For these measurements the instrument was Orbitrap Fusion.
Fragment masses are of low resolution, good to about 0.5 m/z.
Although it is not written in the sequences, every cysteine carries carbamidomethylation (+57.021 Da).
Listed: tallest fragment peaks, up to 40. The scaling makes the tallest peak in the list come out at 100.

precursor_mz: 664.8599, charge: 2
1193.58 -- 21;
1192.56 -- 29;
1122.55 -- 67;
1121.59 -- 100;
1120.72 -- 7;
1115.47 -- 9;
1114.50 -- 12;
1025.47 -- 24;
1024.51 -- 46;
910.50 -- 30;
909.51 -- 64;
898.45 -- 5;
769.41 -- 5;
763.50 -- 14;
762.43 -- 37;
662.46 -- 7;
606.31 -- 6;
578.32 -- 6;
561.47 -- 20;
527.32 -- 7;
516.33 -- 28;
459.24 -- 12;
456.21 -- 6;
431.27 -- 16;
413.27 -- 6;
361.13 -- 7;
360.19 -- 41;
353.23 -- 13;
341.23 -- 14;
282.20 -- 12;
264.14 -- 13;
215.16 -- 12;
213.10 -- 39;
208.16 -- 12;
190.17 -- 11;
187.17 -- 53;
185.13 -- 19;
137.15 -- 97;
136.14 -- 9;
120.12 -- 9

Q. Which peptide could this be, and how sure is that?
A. {"K(+8)APDFVFYAPR(+10)": "near certain, 99%"}

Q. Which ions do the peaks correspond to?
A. 185.13: y1 | 282.20: y2 | 353.23: y3 | 516.33: y4 | 762.43: y6 | 909.51: y7 | 1024.51: y8 | 1121.59: y9 | 561.47: y9++ | 1192.56: y10 | 208.16: b2 | 264.14: y2-H2O | 190.17: b2-H2O | 120.12: immonium F | 136.14: immonium Y | 763.50: y6 M+1 | 910.50: y7 M+1 | 1025.47: y8 M+1 | 1122.55: y9 M+1 | 1193.58: y10 M+1